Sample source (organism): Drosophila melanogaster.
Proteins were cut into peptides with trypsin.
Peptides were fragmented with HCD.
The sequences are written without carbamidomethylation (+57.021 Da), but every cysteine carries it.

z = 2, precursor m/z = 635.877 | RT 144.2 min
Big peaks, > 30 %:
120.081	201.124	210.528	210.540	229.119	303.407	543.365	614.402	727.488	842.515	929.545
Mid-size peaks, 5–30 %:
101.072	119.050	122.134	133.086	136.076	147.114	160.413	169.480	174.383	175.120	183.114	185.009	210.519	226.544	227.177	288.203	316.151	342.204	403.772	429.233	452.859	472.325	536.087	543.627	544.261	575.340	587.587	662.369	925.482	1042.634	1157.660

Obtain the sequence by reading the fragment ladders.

Neutral precursor mass: 1269.739 Da, from m/z 635.877 at charge 2+.

y series from the C-terminal end, starting value H2O + H+ (19.018):
y1 175.120: +156.102 = R
y2 288.203: +113.083 = L/I
y4 472.325: +184.122 = tentatively A + L/I, order unknown
y5 543.365: +71.040 = A
y6 614.402: +71.037 = A
y7 727.488: +113.086 = L/I
y8 842.515: +115.027 = D
y9 929.545: +87.030 = S
y10 1042.634: +113.089 = L/I
y11 1157.660: +115.026 = D
Last y -> MH+ (whole peptide): 113.09 = L/I

b series from the N-terminal end, starting value H+ (1.007):
b2 229.119: +228.112 = tentatively D + L/I, or E + V, or M + P, order unknown
b3 342.204: +113.085 = L/I
b4 429.233: +87.029 = S
b5 544.261: +115.028 = D

Partial sequence: LDLSDLAA[184.122 Da]LR. Each L may be isoleucine.

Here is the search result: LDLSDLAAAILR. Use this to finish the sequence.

184.122 Da is AI, whose residues add up to 184.121.
Peptide mass: 1269.729 Da (calculated).

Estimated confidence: 99%
Labelled peaks: {"y1": 175.120, "a2": 201.124, "int. IL": 227.177, "b2": 229.119, "y2": 288.203, "int. DLS": 316.151, "b3": 342.204, "b4": 429.233, "y4": 472.325, "y5": 543.365, "b5": 544.261, "y6": 614.402, "y7": 727.488, "y8": 842.515, "y9": 929.545, "y10": 1042.634, "y11": 1157.660}